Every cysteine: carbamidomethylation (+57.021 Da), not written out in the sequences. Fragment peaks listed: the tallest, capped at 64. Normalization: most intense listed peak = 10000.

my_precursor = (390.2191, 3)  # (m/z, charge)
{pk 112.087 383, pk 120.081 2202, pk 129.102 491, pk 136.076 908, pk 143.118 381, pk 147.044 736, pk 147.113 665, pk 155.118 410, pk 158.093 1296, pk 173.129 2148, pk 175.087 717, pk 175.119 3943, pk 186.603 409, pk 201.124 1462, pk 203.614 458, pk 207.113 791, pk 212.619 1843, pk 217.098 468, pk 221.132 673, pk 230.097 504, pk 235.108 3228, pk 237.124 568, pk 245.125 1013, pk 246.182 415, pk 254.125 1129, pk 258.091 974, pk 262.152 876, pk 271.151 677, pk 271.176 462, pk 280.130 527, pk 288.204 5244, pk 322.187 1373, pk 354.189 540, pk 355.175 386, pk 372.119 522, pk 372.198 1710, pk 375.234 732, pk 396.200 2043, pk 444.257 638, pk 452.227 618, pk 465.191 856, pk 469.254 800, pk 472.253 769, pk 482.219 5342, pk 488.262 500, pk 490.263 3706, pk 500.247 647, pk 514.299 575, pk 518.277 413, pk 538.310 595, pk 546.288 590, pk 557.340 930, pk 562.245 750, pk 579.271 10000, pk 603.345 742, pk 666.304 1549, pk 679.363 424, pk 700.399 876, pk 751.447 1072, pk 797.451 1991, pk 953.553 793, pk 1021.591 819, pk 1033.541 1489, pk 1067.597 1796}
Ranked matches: {"TNRPPLS[Formyl]LSR": "90%"}
Modifications: formylation on S7; Elemental formula: C49H85N17O16; Calculated mass: 1167.6360 Da; Share of listed intensity explained: 29%; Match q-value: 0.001; Source protein: Large ribosomal subunit protein eL18 (Rpl18, P35980); Position in protein: 56-65
Peak assignments:
imm. R-NH3	112.087
y1-NH3	158.093
y1	175.119
b3++	186.603
y4-NH3++	237.124
y2-NH3	245.125
y2	262.152
b3-H2O	354.189
b3-NH3	355.175
b3	372.198
y3	375.234
b4-NH3	452.227
b4	469.254
y4-H2O	472.253
y4	490.263
y5	603.345
y6	700.399
y7	797.451
y8	953.553
y9	1067.597

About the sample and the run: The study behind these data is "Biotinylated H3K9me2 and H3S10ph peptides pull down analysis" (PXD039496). Source organism: Mus musculus. Recorded for this sample: strain: EGFP-SSC cell line; material: spermatogonial stem cell lysate; treatment: H3K9me2 peptide bait; time: 48 h differentiation co-culture; extract: biotin-streptavidin peptide pull-down, on-bead digest. The peptides result from digestion with trypsin. Mass spectrometer used: Orbitrap Fusion Lumos. Fragment peaks have been charge-reduced to 1+ wherever their charge could be determined.